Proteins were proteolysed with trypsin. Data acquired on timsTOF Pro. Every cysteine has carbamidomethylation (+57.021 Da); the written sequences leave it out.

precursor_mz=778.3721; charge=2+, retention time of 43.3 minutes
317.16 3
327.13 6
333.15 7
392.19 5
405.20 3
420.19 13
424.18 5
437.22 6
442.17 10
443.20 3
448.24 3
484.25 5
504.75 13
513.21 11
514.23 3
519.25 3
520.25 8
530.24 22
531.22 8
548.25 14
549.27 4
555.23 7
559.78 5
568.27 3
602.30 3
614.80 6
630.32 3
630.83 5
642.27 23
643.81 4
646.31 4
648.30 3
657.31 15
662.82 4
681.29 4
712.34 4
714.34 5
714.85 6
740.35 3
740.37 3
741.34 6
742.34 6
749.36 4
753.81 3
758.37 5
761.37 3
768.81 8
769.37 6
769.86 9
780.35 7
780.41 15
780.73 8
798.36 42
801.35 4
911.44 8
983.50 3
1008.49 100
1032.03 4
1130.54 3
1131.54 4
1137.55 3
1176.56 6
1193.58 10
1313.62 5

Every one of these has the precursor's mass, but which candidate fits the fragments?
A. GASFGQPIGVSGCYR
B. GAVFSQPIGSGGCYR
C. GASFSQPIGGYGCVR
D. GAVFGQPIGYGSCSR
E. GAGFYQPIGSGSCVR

Option: A; peptide: GASFGQPIGVSGCYR. b and y ions matched: 11 for A, 2 for B, 2 for C, 1 for D and 2 for E.

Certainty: firm, 99%
Peak identities: 333.15 -> internal FGQ, 392.19 -> a5, 420.19 -> b5, 504.75 -> y9^2, 520.25 -> a6, 530.24 -> b6-H2O, 531.22 -> b6-NH3, 548.25 -> b6, 555.23 -> y4, 559.78 -> y10-H2O^2, 642.27 -> y5, 714.34 -> y13^2, 714.85 -> y13^2 M+1, 740.37 -> b8-H2O, 741.34 -> y6, 769.37 -> precursor-H2O^2, 769.86 -> precursor-NH3^2, 780.35 -> y7-H2O, 798.36 -> y7, 911.44 -> y8, 983.50 -> b11-H2O, 1008.49 -> y9, 1176.56 -> y11-NH3, 1193.58 -> y11